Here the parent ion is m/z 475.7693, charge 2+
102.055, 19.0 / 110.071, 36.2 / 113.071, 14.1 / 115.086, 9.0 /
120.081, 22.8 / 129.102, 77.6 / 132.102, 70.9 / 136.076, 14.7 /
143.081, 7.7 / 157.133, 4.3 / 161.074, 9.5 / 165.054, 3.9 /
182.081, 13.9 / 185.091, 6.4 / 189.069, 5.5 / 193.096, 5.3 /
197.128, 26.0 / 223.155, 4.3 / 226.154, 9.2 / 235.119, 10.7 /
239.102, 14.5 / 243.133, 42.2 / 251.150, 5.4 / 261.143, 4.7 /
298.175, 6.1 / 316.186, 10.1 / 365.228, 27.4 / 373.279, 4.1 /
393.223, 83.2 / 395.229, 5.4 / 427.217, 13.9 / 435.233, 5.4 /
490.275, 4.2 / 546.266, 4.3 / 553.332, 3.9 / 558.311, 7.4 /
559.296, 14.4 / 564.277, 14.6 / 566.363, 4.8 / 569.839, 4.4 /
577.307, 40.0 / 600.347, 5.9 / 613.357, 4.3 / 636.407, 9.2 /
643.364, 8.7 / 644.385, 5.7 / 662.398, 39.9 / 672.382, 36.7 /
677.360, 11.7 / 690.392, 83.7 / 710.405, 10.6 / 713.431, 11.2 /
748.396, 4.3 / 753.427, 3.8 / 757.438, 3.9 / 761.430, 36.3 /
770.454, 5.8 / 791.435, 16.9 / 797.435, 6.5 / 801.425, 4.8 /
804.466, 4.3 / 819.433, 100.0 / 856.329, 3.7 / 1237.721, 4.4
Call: AAIHPSLEI
Confidence in the match: 99%
Close rivals: -
Mods: none
Theoretical neutral mass: 949.5233 Da
Mass error: +0.8 ppm
Matched intensity: 64%
Protein: Phosphoribosyl pyrophosphate synthase-associated protein 2 (PRPSAP2, O60256)
Position in protein: 235-243
Neutral mass: 949.524 Da
Residues the ladder does not order: I3-H4
Fragment matches:
102.055, 19.0 = E immonium / 110.071, 36.2 = H immonium / 113.071, 14.1 = n/a / 115.086, 9.0 = a2 /
120.081, 22.8 = n/a / 129.102, 77.6 = n/a / 132.102, 70.9 = y1 / 136.076, 14.7 = n/a /
143.081, 7.7 = b2 / 157.133, 4.3 = n/a / 161.074, 9.5 = n/a / 165.054, 3.9 = n/a /
182.081, 13.9 = n/a / 185.091, 6.4 = internal PS / 189.069, 5.5 = n/a / 193.096, 5.3 = n/a /
197.128, 26.0 = n/a / 223.155, 4.3 = internal IH-CO / 226.154, 9.2 = n/a / 235.119, 10.7 = internal HP /
239.102, 14.5 = n/a / 243.133, 42.2 = y2-H2O / 251.150, 5.4 = internal IH / 261.143, 4.7 = y2 /
298.175, 6.1 = internal PSL / 316.186, 10.1 = n/a / 365.228, 27.4 = a4 / 373.279, 4.1 = n/a /
393.223, 83.2 = b4 / 395.229, 5.4 = n/a / 427.217, 13.9 = internal PSLE / 435.233, 5.4 = internal IHPS /
490.275, 4.2 = b5 / 546.266, 4.3 = n/a / 553.332, 3.9 = n/a / 558.311, 7.4 = y5 /
559.296, 14.4 = b6-H2O / 564.277, 14.6 = n/a / 566.363, 4.8 = n/a / 569.839, 4.4 = n/a /
577.307, 40.0 = b6 / 600.347, 5.9 = n/a / 613.357, 4.3 = n/a / 636.407, 9.2 = n/a /
643.364, 8.7 = n/a / 644.385, 5.7 = n/a / 662.398, 39.9 = a7 / 672.382, 36.7 = b7-H2O /
677.360, 11.7 = y6-H2O / 690.392, 83.7 = b7 / 710.405, 10.6 = n/a / 713.431, 11.2 = n/a /
748.396, 4.3 = n/a / 753.427, 3.8 = n/a / 757.438, 3.9 = n/a / 761.430, 36.3 = n/a /
770.454, 5.8 = n/a / 791.435, 16.9 = a8 / 797.435, 6.5 = n/a / 801.425, 4.8 = b8-H2O /
804.466, 4.3 = n/a / 819.433, 100.0 = b8 / 856.329, 3.7 = n/a / 1237.721, 4.4 = n/a

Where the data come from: Experimental condition: organism: Homo sapiens infected with Mycobacterium bovis BCG; strain: THP-1; material: macrophage-like cells (PMA-differentiated); treatment: infection with BCG-GFP; extract: HLA class I-bound peptides (W6/32 immunoprecipitation); fraction: pooled even HPLC fractions. Protease treatment was omitted before the peptides were measured. What were the spectra measured on? Orbitrap Fusion Lumos.